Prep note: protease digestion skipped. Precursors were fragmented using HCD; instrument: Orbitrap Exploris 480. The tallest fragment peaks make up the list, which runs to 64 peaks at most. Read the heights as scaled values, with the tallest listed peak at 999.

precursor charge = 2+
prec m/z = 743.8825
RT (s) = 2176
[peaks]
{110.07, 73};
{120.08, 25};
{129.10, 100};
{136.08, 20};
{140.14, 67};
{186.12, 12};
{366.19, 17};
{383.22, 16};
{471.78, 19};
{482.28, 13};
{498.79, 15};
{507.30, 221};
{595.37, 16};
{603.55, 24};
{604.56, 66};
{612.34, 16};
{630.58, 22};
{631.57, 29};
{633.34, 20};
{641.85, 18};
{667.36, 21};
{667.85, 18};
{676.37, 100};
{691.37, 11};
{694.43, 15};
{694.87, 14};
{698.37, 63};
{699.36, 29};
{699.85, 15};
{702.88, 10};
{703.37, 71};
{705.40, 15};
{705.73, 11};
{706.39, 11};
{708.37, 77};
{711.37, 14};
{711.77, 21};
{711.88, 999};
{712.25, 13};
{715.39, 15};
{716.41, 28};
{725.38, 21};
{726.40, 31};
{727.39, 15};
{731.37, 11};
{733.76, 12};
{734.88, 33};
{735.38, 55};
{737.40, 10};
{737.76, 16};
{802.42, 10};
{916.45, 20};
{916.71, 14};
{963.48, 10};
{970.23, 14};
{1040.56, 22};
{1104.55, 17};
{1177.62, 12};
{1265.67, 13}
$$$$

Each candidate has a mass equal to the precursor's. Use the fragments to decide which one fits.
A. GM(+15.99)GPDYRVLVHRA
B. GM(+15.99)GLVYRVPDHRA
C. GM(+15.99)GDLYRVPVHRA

Best fit: A

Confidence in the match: near certain
Marked peaks:
- 110.07: immonium H
- 136.08: immonium Y
- 366.19: y3-NH3
- 383.22: y3
- 482.28: y4
- 498.79: y8-NH3²⁺
- 507.30: y8²⁺
- 595.37: y5
- 633.34: y11-NH3²⁺
- 641.85: y11²⁺
- 694.43: y6
- 699.36: b12²⁺
- 711.88: prec-CH4SO²⁺
- 734.88: prec-H2O²⁺
- 735.38: prec-NH3²⁺
- 1040.56: b10-CH4SO
- 1104.55: b10
- 1265.67: y11-NH3